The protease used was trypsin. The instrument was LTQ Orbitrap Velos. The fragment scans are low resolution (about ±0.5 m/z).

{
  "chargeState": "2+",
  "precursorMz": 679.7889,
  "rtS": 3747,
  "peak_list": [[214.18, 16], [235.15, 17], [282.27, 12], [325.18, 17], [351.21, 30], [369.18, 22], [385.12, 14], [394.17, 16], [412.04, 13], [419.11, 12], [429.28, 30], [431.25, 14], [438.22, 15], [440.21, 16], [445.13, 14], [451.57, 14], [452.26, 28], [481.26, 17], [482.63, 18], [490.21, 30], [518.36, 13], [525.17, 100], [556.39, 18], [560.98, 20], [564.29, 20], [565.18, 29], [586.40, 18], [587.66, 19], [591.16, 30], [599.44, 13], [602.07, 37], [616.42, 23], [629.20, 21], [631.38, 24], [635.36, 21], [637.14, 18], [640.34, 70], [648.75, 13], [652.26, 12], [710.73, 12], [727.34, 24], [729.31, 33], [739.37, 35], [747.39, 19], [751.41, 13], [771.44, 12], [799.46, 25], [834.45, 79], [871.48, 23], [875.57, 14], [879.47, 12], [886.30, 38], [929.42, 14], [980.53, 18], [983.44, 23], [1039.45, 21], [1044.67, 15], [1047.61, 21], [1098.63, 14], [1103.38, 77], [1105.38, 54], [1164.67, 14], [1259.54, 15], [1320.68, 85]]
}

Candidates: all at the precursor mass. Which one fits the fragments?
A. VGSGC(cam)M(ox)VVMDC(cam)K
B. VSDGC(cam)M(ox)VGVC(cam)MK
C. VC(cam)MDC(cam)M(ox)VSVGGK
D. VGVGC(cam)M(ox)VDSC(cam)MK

Answer: D
Matching the b and y ions to the spectrum gives 4 for A, 3 for B, 2 for C and 9 for D.

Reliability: 99%
Peak identities:
| m/z | ion |
|---|---|
| 438.22 | y3 +C(cam)MK |
| 525.17 | y4 +S |
| 640.34 | y5 +D |
| 739.37 | y6 +V |
| 886.30 | y7 +M(ox) |
| 1103.38 | y9 +GC(cam) |
| 602.07 | y10^2 +V |
| 1259.54 | y11 +G |
| 834.45 | b8 |
| 445.13 | a5 |